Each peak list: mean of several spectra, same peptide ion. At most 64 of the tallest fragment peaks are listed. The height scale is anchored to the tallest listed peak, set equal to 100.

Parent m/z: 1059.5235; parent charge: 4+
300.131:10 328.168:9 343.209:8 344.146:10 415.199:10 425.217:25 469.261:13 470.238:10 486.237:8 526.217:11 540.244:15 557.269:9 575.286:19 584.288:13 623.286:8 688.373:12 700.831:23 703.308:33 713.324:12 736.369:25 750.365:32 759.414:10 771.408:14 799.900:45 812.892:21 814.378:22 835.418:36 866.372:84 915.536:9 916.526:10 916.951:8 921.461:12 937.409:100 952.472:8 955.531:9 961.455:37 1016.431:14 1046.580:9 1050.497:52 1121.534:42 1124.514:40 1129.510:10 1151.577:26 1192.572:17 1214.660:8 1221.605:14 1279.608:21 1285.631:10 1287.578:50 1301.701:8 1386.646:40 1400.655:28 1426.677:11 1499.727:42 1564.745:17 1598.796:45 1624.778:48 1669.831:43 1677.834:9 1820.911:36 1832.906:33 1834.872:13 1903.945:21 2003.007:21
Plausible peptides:
- Q[-17.0265]IADDYQQALRDVVAYAVQNGIPVPTFSAAIAYYDSYR	99%
Modified residues: cyclisation to pyroglutamate on Q1; Residues the ladder does not order: Q1-D5, Y6-A9, Q19-G21, P23-V24, P25-T26, S36-R38
Fragment annotation: [(300.131, "int QNG"), (328.168, "int QQA"), (425.217, "y3"), (526.217, "b5"), (540.244, "y4"), (575.286, "int PTFSAA"), (700.831, "b12++"), (703.308, "y5"), (750.365, "b13++"), (799.900, "b14++"), (812.892, "y14++"), (835.418, "b15++"), (866.372, "y6"), (916.951, "b16++"), (937.409, "y7"), (952.472, "b17++"), (1016.431, "b9"), (1050.497, "y8"), (1121.534, "y9"), (1129.510, "b10"), (1151.577, "b21++"), (1192.572, "y10"), (1279.608, "y11"), (1285.631, "b11"), (1400.655, "b12"), (1426.677, "y12"), (1499.727, "b13"), (1598.796, "b14"), (1624.778, "y14"), (1669.831, "b15"), (1820.911, "y16"), (1832.906, "b16"), (1903.945, "b17"), (2003.007, "b18")]

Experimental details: Derived from Escherichia coli. Precursors were fragmented using HCD.